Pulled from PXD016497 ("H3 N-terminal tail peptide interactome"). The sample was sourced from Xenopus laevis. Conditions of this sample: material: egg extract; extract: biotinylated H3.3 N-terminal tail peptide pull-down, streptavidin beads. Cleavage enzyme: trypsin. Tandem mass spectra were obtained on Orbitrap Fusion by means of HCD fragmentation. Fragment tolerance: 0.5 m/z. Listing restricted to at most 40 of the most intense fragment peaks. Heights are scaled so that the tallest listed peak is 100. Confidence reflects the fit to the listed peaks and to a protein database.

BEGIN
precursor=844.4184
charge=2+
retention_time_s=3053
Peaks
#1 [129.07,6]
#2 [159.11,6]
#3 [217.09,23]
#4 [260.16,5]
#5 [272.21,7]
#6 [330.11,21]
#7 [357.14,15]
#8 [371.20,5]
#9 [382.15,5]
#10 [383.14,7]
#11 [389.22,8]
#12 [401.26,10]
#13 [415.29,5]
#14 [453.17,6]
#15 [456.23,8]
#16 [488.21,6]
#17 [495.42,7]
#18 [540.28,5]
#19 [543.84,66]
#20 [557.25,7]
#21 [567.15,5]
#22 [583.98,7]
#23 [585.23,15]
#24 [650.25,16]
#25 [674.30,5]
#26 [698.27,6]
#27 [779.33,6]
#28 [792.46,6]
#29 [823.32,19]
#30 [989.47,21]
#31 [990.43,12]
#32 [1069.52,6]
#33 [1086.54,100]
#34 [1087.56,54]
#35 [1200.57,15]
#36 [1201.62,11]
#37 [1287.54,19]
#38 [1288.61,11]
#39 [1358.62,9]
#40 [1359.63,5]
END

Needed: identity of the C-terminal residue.
It is arginine (R).

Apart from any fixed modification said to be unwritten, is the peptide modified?
Negative.

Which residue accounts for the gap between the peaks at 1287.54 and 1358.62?
Observed difference: 71.08. Matching residue: alanine (A). Residue mass: 71.04.

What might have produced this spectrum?
SEIASNPPLEGSFSPR (99%)

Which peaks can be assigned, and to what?
272.21 → y2
650.25 → y6
989.47 → y9
495.42 → y9^2
1086.54 → y10
543.84 → y10^2
1200.57 → y11
1287.54 → y12
1358.62 → y13
217.09 → b2
330.11 → b3
401.26 → b4
1069.52 → y10-NH3
383.14 → b4-H2O
585.23 → b6-NH3
990.43 → y9 iso1
1087.56 → y10 iso1
1201.62 → y11 iso1
1288.61 → y12 iso1
1359.63 → y13 iso1

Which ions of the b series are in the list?
b2, b3 and b4.